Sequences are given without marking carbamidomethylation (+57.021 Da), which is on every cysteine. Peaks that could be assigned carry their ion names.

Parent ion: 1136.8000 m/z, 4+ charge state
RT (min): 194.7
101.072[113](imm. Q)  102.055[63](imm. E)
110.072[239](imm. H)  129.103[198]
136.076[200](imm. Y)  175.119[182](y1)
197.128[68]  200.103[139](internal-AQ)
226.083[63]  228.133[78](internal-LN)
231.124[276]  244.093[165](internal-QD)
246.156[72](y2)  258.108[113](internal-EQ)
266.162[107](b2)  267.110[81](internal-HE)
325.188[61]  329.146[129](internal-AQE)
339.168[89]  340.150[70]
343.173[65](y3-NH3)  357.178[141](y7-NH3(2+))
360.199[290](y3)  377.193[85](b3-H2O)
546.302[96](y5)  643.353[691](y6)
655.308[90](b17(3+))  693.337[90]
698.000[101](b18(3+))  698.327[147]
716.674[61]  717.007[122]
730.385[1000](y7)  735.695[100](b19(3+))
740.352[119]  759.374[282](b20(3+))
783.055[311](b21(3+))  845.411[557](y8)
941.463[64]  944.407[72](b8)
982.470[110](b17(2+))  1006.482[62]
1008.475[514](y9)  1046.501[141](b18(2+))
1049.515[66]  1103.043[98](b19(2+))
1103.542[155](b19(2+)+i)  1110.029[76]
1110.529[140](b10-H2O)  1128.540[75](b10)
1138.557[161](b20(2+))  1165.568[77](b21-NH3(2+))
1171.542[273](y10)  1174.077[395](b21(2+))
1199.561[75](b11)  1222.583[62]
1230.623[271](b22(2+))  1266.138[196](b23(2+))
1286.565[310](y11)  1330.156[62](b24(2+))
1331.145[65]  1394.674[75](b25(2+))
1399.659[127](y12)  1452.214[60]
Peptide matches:
  KHEAFESDLAAHQDRVEQIAAIAQELNELDYYDSPSVNAR selected as M+1, 90%
Elemental formula: C196H300N56O69
Calculated monoisotopic mass: 4542.1688 Da
Backbone bonds with an ion: 24 of 39
Taxon: Homo sapiens
Measured neutral mass: 4543.171 Da (M+1 peak)
Order not fixed by the main ion series: K1-H2, E3-D8, L9-A10, H12-E17, L26-E28, S36-V37

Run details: Sample species: Homo sapiens. Sample details: material: peripheral blood mononuclear cells; treatment: inflammatory stimulation plus dexamethasone; extract: nuclear proteins; method: Q Exactive LC-MS/MS. Protease for the digest: trypsin. Ions fragmented via HCD.